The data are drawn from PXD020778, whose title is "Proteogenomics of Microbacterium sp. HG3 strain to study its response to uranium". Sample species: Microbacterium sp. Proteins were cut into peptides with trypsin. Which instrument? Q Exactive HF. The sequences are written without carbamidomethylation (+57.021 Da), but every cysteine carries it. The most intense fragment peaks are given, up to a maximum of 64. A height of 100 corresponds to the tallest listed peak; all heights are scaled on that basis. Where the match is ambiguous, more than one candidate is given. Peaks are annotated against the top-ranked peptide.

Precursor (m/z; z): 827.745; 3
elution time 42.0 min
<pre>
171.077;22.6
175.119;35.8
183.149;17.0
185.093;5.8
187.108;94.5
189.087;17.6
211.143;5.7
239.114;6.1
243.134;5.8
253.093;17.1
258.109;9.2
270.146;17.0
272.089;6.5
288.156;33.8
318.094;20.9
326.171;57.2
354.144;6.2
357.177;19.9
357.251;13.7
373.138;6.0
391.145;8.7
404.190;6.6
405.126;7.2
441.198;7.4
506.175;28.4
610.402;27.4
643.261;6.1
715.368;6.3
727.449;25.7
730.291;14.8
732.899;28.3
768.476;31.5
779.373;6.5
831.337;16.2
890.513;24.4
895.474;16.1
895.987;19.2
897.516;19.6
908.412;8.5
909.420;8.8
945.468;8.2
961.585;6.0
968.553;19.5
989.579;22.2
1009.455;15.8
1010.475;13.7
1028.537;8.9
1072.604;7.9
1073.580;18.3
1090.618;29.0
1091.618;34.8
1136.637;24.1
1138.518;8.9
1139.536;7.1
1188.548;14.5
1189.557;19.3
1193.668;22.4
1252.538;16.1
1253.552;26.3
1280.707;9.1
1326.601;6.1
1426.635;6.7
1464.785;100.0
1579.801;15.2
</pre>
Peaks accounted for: y(15) (1464.785); b(2) (187.108); int DPI (326.171); b(3) (288.156); y(7) (768.476); y(15)^2 (732.899); y(5) (610.402); y(11) (1136.637); int TS-H2O (171.077); y(12) (1193.668); int SDD (318.094); b(4)-H2O (357.177); y(8) (897.516); y(9) (968.553); int TS (189.087); int PI-CO (183.149); b(3)-H2O (270.146); y(18)^2 (895.474); y(16) (1579.801); y(3) (357.251); y(13) (1280.707); int TSSD (391.145); int DDPI (441.198); int SSDD (405.126); y(23)-NH3^2 (1139.536); int PS (185.093); int PI (211.143)
Putative IDs:
1. SVTSSDDPIDPSSGPAAESAPRPLK - 0.99
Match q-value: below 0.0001
Observed mass: 2480.213 Da
Order not shown by the fragments: S1-V2, S4-D7, P8-I9, P11-S12, P15-A16, S19-A20, P21-R22, P23-K25
Probable co-eluting peptide: RLGVTTVYVTHDQTEALTM(+15.99)GDR [z=3] - y(1) (175.119); b(7) (727.449); y(7) (779.373); b(8) (890.513); y(8) (908.412); b(9) (989.579)